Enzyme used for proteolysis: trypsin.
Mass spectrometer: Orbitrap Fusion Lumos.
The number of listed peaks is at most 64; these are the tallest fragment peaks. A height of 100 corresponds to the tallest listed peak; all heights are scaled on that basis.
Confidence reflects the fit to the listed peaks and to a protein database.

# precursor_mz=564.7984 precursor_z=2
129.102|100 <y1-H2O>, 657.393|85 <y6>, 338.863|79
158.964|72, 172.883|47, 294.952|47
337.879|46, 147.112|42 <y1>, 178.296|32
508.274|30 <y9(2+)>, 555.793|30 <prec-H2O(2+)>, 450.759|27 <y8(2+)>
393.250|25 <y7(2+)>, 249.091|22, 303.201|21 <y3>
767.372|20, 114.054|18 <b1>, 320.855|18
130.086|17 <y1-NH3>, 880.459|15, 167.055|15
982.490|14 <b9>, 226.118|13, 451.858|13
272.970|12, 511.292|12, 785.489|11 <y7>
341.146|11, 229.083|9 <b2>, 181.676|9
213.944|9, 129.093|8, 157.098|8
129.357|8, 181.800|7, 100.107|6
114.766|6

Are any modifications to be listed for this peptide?
Yes. Modification entry: acetylation on the N-terminus.

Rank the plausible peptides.
[Acetyl]-ADDKPKEGVK
Confidence: near certain, 99%

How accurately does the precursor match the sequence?
Against the calculated m/z of 564.7984, the error is 0.0 ppm.

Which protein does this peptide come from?
Small ubiquitin-related modifier 2-A (sumo2-a, Q7ZTK7), residues 2 to 11; number of other genes with the same peptide: 2.